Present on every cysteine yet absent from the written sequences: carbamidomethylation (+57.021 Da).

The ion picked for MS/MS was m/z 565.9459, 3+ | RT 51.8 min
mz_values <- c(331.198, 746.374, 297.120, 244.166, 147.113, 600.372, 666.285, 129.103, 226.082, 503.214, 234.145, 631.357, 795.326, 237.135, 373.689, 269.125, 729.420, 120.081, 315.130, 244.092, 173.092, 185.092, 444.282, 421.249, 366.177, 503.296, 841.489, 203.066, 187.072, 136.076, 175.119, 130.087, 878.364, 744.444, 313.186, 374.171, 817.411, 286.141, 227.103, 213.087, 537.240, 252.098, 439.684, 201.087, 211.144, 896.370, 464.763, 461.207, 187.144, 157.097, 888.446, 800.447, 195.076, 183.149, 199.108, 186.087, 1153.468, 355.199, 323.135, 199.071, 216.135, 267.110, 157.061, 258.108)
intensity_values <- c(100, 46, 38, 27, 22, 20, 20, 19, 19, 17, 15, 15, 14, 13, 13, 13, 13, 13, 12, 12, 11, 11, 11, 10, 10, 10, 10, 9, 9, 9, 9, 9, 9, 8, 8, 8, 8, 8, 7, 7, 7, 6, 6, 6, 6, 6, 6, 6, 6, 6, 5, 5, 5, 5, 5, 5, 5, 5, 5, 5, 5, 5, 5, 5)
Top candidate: VHENGEETAEGVIPSK
Match confidence: 0.99
Alternatives: none found
Mods: none | Elemental formula: C71H114N20O28 | Error: +2.8 ppm | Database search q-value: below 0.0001 | Observed mass: 1694.816 Da | Residues the ladder does not order: V1-H2, N4-G5
Ions assigned: 147.113 -> y1, 234.145 -> y2, 331.198 -> y3, 444.282 -> y4, 600.372 -> y6, 729.420 -> y7, 800.447 -> y8, 237.135 -> b2, 366.177 -> b3, 537.240 -> b5, 269.125 -> b5++, 666.285 -> b6, 795.326 -> b7, 896.370 -> b8, 1153.468 -> b11, 129.103 -> y1-H2O, 130.087 -> y1-NH3, 216.135 -> y2-H2O, 313.186 -> y3-H2O, 157.097 -> y3-H2O++, 878.364 -> b8-H2O, 439.684 -> b8-H2O++, 173.092 -> TA internal, 183.149 -> IP-CO internal, 185.092 -> PS internal, 187.072 -> GE internal, 201.087 -> AE internal, 211.144 -> IP internal, 258.108 -> AEG internal, 267.110 -> HE internal, 286.141 -> EGV internal
Probably co-isolated: ENAAPEFEPK (2+, m/z 566.27): 244.092 -> b2, 244.166 -> y2, 315.130 -> b3, 746.374 -> y6, 817.411 -> y7, 888.446 -> y8

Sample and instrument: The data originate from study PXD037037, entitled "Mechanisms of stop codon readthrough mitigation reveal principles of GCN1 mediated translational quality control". The study covers Caenorhabditis elegans and Homo sapiens. The enzyme used for digestion was trypsin. Instrument and fragmentation method: Q Exactive HF, HCD.